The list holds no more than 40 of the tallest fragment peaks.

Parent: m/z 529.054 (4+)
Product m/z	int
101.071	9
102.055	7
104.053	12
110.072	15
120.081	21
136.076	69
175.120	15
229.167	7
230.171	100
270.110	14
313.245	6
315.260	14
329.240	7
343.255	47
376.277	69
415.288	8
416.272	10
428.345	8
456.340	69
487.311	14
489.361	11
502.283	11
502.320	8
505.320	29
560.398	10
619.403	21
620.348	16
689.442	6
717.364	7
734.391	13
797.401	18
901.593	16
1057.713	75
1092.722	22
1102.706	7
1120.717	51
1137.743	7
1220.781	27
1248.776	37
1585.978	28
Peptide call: (+229.16)-LIYSGK(+229.16)QMNDEK(+229.16) - 99%
Mods: a TMT 6/10/11-plex tag on the N-terminus, a TMT 6/10/11-plex tag on K6 and a TMT 6/10/11-plex tag on K12 | Chemical formula: C85[13C]12H160N19[15N]3O27S | Matched intensity: 70% | Protein match: Ubiquitin-like protein NEDD8 (NEDD8, Q15843) | Taxon: Homo sapiens | Neutral mass: 2112.187 Da
Fragment annotation: 101.07 -> immonium Q | 102.06 -> immonium E | 104.05 -> immonium M | 136.08 -> immonium Y | 230.17 -> tag ion | 315.26 -> a1 | 343.26 -> b1 | 376.28 -> y1 | 415.29 -> int. GK(+229.16) | 428.35 -> a2 | 456.34 -> b2 | 487.31 -> y2-H2O | 502.32 -> int. SGK(+229.16) | 505.32 -> y2 | 619.40 -> b3 | 620.35 -> y3 | 717.36 -> y4-NH3 | 734.39 -> y4 | 1092.72 -> a6 | 1102.71 -> b6-H2O | 1120.72 -> b6 | 1220.78 -> a7 | 1248.78 -> b7

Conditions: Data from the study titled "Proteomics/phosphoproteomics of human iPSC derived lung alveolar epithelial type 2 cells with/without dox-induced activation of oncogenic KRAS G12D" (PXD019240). The biological material was derived from Homo sapiens. Recorded for this sample: strain: iPSC line with NKX2-1 GFP and SFTPC tdTomato reporters; material: iPSC-derived alveolar epithelial type 2 cells; genotype: doxycycline-inducible KRAS G12D in AAVS1; extract: whole proteome; tmt mix: doxycycline vs vehicle. The digesting enzyme was trypsin. MS/MS acquired on Q Exactive HF-X. Note that fragments of known charge are reported as if singly charged.